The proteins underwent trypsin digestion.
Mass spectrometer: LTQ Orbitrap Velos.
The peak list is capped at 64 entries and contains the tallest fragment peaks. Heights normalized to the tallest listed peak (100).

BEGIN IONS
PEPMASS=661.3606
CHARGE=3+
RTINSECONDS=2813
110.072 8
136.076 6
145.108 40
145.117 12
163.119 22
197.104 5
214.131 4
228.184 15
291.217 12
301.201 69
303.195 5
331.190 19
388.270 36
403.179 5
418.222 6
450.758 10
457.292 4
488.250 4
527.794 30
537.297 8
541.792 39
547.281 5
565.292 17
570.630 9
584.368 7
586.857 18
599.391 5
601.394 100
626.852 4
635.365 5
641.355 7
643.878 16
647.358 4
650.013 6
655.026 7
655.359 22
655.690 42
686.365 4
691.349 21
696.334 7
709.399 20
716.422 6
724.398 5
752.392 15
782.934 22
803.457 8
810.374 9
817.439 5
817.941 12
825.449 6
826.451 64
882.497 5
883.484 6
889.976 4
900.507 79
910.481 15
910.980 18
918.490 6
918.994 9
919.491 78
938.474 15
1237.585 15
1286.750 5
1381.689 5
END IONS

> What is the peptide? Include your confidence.
#1 (itraq4)-WSFMNK(itraq4)PSDGRPK(itraq4), probability 0.99

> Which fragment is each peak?
601.394: y4 | 900.507: y7 | 301.201: y4(2+) | 826.451: y12(2+) | 655.690: p-17(3+) | 145.108: cleaved tag | 541.792: b6(2+) | 388.270: y2 | 655.359: p-18(3+) | 782.934: y11(2+) | 691.349: b9(2+) | 709.399: y10(2+) | 331.190: b1 | 586.857: y8(2+) | 565.292: b3 | 643.878: y9(2+) | 291.217: y1 | 817.941: y12-17(2+) | 450.758: y7(2+) | 810.374: b5 | 803.457: y6 | 537.297: a3 | 584.368: y4-17 | 696.334: b4 | 418.222: b2 | 883.484: y7-17 | 716.422: y5 | 1381.689: b9 | 547.281: b3-18 | 817.439: y12-18(2+) | 635.365: y9-17(2+) | 1286.750: y9 | 882.497: y7-18 | 303.195: a1 | 214.131: internal-GR | 457.292: internal-K(itraq4)PS